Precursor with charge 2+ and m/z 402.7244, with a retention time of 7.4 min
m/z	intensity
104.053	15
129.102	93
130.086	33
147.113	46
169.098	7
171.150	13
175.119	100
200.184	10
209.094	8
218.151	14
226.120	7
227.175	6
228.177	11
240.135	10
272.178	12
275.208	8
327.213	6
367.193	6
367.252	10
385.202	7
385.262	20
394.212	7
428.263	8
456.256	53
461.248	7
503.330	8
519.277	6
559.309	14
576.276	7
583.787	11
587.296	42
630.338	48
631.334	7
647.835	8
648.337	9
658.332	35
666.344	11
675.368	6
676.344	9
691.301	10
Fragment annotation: 129.102: y1-H2O, 456.256: b4, 630.338: a6, 147.113: y1, 587.296: b5, 658.332: b6, 130.086: y1-NH3, 104.053: imm(M), 218.151: y2, 648.337: y6, 428.263: a4, 394.212: precursor-NH3^2+, 327.213: b3
Candidate sequences:
1. RAVEMAK (confidence 99%)
Elemental formula: C33H61N11O10S
Calculated mass: 803.4324 Da
Precursor error: +2.3 ppm
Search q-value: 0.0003
Protein: Dihydroxy-acid dehydratase (ilvD, B2UR52)
Protein positions: 235-241
Organism: Akkermansia muciniphila
Residues whose order the peaks leave open: A2-V3

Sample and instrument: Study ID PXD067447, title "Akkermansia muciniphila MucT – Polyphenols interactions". The sample comes from Akkermansia muciniphila ATCC BAA-835. Recorded for this sample: strain: MucT (ATCC BAA-835); material: cells; medium: basal medium; treatment: vehicle control; time: 21 h. Proteins were digested with trypsin. Instrument: Orbitrap Exploris 480 (fragmentation by HCD).